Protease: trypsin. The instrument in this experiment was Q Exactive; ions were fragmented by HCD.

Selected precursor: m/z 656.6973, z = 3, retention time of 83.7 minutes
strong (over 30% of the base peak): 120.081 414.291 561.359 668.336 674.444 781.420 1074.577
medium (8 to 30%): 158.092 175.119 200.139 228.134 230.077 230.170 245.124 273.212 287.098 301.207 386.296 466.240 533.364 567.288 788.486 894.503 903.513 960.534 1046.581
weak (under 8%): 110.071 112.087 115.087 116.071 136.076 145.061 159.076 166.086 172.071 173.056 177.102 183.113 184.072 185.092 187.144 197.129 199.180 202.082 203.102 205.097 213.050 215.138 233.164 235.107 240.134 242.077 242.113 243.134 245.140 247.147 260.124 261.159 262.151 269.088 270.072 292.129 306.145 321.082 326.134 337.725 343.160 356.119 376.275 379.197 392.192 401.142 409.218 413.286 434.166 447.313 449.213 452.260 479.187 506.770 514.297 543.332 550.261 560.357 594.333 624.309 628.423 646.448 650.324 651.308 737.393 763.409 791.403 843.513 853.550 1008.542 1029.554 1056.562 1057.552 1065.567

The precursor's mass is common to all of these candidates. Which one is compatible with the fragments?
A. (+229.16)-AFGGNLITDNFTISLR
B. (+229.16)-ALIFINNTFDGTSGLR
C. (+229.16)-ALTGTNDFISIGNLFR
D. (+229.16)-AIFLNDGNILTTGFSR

(+229.16)-AIFLNDGNILTTGFSR, candidate D. Number of matched b and y ions: 2 for A, 4 for B, 3 for C and 18 for D.

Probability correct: 0.99
Peaks accounted for:
561.36	b3
781.42	y7
668.34	y6
414.29	b2
674.44	b4
120.08	imm. F
1074.58	b8
301.21	b1
175.12	y1
567.29	y5
466.24	y4
788.49	b5
230.17	tag ion
230.08	internal-ND
903.51	b6
245.12	y2-17
960.53	b7
287.10	internal-NDG
894.50	y8
386.30	a2
228.13	internal-LN
158.09	y1-17
273.21	a1
533.36	a3
200.14	internal-LN-28
1046.58	a8
262.15	y2
172.07	internal-GN
763.41	y7-18
173.06	internal-DG
1057.55	b8-17
112.09	imm. R-17
185.09	internal-TT-18
242.11	internal-TTG-18
449.21	y4-17
392.19	y3-17
409.22	y3
215.14	internal-LT
650.32	y6-18
646.45	a4
202.08	internal-ND-28
203.10	internal-TT
177.10	internal-GF-28
401.14	internal-NDGN
343.16	internal-LND
187.14	internal-LT-28
1008.54	y9
159.08	internal-TG
235.11	internal-FS
306.15	internal-TGF
205.10	internal-GF
145.06	internal-DG-28
261.16	internal-IF
1056.56	b8-18
1065.57	y10
233.16	internal-IF-28
260.12	internal-TTG
651.31	y6-17
292.13	internal-GFS
550.26	y5-17
197.13	internal-LT-18